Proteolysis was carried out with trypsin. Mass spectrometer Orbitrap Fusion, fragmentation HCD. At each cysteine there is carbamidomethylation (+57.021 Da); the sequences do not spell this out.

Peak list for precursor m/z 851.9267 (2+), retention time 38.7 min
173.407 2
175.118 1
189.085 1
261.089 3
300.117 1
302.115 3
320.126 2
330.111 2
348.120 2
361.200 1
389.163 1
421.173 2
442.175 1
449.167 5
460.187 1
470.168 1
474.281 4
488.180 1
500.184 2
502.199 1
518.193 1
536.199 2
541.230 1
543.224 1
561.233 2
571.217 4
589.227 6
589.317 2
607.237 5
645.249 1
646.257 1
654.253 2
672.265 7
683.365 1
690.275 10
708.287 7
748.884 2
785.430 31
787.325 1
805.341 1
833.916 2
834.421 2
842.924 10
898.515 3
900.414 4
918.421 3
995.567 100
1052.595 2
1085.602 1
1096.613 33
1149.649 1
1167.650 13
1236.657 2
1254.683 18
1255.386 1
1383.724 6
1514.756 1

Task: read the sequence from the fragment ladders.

The precursor is at m/z 851.9267, its charge is 2+, and its neutral mass is 1701.839 Da.

y series, C-terminal residue first, counted from water plus a proton (19.018):
y1 175.118: +156.100 = R
y2 361.200: +186.082 = W
y3 474.281: +113.081 = L/I
y4 589.317: +115.036 = D
y6 785.430: +196.113 = a mass that would fit P + V
y7 898.515: +113.085 = L/I
y8 995.567: +97.052 = P
y9 1096.613: +101.046 = T
y10 1167.650: +71.037 = A
y11 1254.683: +87.033 = S
y12 1383.724: +129.041 = E
y13 1514.756: +131.032 = M
Intact peptide (MH+) less the final y ion: 188.09 = a mass that would fit S + T

b series | from N-terminus | start H+ (1.007):
b2 189.085: +188.078 = a mass that would fit G + M, or S + T
b3 320.126: +131.041 = M
b4 449.167: +129.041 = E
b5 536.199: +87.032 = S
b6 607.237: +71.038 = A
b7 708.287: +101.050 = T
b8 805.341: +97.054 = P
b9 918.421: +113.080 = L/I

The steps fix (188.078 Da)MESATPL(196.113 Da)DLWR, where a mass stands for residues that they leave open. L is written for L/I.

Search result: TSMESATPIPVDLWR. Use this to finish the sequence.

188.078 = TS (calculated 188.080)
196.113 = PV (calculated 196.121)
Its calculated mass is 1701.840 Da, and the precursor gives 1701.839.

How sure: confident, 99%
Fragment assignments:
* 175.118 = y1
* 189.085 = b2
* 261.089 = int ME
* 302.115 = b3-H2O
* 320.126 = b3
* 330.111 = int SME-H2O
* 348.120 = int SME
* 361.200 = y2
* 389.163 = int ESAT
* 421.173 = a4
* 449.167 = b4
* 474.281 = y3
* 518.193 = b5-H2O
* 536.199 = b5
* 589.227 = b6-H2O
* 589.317 = y4
* 607.237 = b6
* 683.365 = y12-H2O++
* 690.275 = b7-H2O
* 708.287 = b7
* 748.884 = y13-H2O++
* 785.430 = y6
* 787.325 = b8-H2O
* 805.341 = b8
* 842.924 = p-H2O++
* 898.515 = y7
* 900.414 = b9-H2O
* 918.421 = b9
* 995.567 = y8
* 1096.613 = y9
* 1149.649 = y10-H2O
* 1167.650 = y10
* 1236.657 = y11-H2O
* 1254.683 = y11
* 1383.724 = y12
* 1514.756 = y13